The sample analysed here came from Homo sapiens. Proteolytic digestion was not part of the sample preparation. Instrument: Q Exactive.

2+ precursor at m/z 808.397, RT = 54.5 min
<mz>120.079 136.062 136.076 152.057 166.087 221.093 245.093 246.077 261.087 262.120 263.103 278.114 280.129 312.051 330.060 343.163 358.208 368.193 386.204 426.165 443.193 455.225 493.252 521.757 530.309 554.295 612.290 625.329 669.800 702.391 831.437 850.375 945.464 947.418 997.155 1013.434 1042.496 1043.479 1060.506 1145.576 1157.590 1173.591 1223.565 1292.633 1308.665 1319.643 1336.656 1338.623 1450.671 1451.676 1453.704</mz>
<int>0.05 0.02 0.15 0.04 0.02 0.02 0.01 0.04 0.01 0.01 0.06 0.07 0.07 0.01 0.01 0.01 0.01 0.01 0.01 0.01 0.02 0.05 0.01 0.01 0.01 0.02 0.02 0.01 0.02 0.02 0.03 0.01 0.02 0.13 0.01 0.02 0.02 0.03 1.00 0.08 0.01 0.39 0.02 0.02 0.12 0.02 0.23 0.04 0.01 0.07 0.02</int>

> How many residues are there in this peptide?
Its length is 13 residues.

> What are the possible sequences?
#1 LPYRATENDIYNF 99%

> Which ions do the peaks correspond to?
b9 1060.506, b10 1173.591, b11 1336.656, imm(Y) 136.076, a11 1308.665, y2 280.129, internal YN 278.114, y2-NH3 263.103, imm(F) 120.079, b7 831.437, b9-NH3 1043.479, b9-H2O 1042.496, y1 166.087, y3 443.193, b6 702.391, y3-NH3 426.165, b9-H2O++ 521.757, internal NDI 343.163, b4 530.309, y2-H2O 262.120

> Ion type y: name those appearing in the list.
y1, y2 and y3.

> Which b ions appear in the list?
b4, b6, b7, b9, b10 and b11.

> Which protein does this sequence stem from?
Heterogeneous nuclear ribonucleoprotein H (HNRNPH1, P31943), residues 296 to 308; number of other genes with the same peptide: 1.

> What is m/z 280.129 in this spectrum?
The signal at m/z 280.129 corresponds to y2, namely the last 2 residues (NF), charge 1+.